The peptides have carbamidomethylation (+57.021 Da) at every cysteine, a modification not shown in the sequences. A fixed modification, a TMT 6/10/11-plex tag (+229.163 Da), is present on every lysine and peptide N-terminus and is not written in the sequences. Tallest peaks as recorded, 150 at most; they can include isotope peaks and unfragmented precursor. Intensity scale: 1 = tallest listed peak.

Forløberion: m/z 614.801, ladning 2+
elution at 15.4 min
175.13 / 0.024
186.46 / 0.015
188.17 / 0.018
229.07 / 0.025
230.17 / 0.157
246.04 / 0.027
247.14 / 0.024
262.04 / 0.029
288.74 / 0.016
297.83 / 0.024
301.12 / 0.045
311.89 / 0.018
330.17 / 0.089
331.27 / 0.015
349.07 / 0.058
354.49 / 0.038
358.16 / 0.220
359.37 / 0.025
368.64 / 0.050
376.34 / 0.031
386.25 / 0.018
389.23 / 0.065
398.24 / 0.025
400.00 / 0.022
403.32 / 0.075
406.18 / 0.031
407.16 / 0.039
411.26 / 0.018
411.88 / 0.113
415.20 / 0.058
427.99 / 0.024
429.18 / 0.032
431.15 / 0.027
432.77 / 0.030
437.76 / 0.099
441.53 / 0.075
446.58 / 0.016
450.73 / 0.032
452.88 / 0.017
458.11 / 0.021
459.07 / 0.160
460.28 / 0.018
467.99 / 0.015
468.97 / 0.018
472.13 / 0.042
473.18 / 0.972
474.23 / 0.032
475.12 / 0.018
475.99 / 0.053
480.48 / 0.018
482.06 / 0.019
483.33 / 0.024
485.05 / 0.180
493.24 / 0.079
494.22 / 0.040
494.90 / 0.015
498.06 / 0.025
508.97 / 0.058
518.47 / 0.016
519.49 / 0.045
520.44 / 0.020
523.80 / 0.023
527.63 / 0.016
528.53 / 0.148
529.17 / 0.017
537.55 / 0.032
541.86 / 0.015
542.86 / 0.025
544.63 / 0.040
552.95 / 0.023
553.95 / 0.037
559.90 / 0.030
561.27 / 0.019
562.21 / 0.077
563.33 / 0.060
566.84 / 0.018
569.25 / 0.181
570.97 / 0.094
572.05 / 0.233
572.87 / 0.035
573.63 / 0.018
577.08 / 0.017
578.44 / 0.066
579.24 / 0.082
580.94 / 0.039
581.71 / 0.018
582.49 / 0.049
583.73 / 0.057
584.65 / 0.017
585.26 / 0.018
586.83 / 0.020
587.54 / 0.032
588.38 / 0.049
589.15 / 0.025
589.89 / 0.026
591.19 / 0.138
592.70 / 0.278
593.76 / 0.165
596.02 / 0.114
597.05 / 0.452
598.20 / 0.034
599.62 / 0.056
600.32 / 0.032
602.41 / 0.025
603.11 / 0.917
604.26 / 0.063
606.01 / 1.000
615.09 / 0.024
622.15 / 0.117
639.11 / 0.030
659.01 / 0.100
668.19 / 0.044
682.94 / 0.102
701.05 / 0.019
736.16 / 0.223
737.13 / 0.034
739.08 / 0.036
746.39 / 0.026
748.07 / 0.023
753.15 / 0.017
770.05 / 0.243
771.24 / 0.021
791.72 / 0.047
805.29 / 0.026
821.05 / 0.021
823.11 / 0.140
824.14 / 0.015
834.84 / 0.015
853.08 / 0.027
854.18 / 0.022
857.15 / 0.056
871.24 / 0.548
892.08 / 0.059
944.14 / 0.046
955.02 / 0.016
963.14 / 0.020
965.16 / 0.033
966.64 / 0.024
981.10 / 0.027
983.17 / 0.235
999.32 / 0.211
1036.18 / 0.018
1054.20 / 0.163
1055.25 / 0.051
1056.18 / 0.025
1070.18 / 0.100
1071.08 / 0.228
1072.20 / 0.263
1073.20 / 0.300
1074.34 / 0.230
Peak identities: y2 (246.04), a1 (330.17), b1 (358.16), a2 (431.15), b2 (459.07), y4-NH3 (475.99), precursor-H2O++ (606.01), b3 (622.15), b4 (736.16), b4 iso1 (737.13), y6 (770.05), y6 iso1 (771.24), b5 (823.11), b5 iso1 (824.14), y7 (871.24), b6-H2O (965.16), b6 (983.17), b7 (1054.20), b7 iso1 (1055.25)
Interpretation: QTYNSCAR - 0.99
Modified residues: only the fixed ones
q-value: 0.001
Protein match: F-box/WD repeat-containing protein 1A (Btrc, Q3ULA2)
Observed mass: 1227.587 Da
Residues the ladder does not order: none

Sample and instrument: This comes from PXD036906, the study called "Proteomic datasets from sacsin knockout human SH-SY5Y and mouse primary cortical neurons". Sampled organism(s): Mus musculus. Digestion was done with trypsin. Ions fragmented via CID. Low-resolution MS/MS; allow 0.5 m/z on fragment masses.